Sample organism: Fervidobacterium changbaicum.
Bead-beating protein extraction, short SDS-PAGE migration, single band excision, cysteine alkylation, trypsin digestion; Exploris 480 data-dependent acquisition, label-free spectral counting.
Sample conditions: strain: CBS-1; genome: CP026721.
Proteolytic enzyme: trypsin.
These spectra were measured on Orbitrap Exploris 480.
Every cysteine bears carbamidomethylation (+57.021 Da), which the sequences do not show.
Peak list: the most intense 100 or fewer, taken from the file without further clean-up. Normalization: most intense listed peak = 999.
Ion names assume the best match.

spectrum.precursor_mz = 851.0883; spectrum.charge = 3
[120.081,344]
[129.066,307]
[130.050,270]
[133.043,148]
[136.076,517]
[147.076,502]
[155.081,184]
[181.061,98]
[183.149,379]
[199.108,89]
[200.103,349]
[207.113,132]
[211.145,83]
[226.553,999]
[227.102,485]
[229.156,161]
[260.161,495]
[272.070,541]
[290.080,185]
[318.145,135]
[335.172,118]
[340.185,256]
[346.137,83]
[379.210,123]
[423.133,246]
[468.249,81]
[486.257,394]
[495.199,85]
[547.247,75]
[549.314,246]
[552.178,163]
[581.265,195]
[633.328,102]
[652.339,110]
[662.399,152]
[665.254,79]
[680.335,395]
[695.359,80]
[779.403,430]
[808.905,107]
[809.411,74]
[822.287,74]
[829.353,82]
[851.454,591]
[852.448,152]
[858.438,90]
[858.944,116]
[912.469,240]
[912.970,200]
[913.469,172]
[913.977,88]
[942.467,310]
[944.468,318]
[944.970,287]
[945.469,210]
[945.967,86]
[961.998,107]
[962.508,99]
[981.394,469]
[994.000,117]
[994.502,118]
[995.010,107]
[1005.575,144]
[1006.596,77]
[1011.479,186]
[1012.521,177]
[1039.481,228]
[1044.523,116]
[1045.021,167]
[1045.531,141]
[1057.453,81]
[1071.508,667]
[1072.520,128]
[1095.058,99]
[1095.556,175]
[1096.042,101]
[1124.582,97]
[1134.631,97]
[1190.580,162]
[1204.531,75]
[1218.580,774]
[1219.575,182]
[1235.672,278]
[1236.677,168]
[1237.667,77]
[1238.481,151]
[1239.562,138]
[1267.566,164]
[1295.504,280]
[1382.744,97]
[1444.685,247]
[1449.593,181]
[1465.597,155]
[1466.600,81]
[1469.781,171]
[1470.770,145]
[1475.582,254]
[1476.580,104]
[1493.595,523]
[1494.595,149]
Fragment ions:
- y3, 379.210
- y5, 549.314
- y6, 662.399
- y9, 1005.575
- y10, 1134.631
- y11, 1235.672
- y12, 1382.744
- y13, 1469.781
- y14++, 808.905
- y15++, 858.438
- y17++, 944.468
- y18++, 994.000
- y19++, 1044.523
- y20++, 1095.058
- b2, 129.066
- b3, 200.103
- y17-CH4SO++, 912.469
- y18-CH4SO++, 961.998
- y19-CH4SO++, 1012.521
- b6-H2O, 547.247
- imm(F), 120.081
- imm(Y), 136.076
- y14++ isotope, 809.411
- y15++ isotope, 858.944
- y17-CH4SO++ isotope, 912.970
- y17-CH4SO++ 2nd isotope, 913.469
- y17-CH4SO++ 3rd isotope, 913.977
- y17++ isotope, 944.970
- y17++ 2nd isotope, 945.469
- y17++ 3rd isotope, 945.967
- y18++ isotope, 994.502
- y18++ 2nd isotope, 995.010
- y19++ isotope, 1045.021
- y19++ 2nd isotope, 1045.531
- y20++ isotope, 1095.556
- y11 isotope, 1236.677
Top candidate: GAAYTTVGDVM[Oxidation]SFTETNKLGIFGR (confidence 99%)
PTMs: oxidation on M11
Chemical formula: C112H175N29O37S
Monoisotopic mass: 2550.2424 Da
Intensity explained: 30%
Organism: Fervidobacterium changbaicum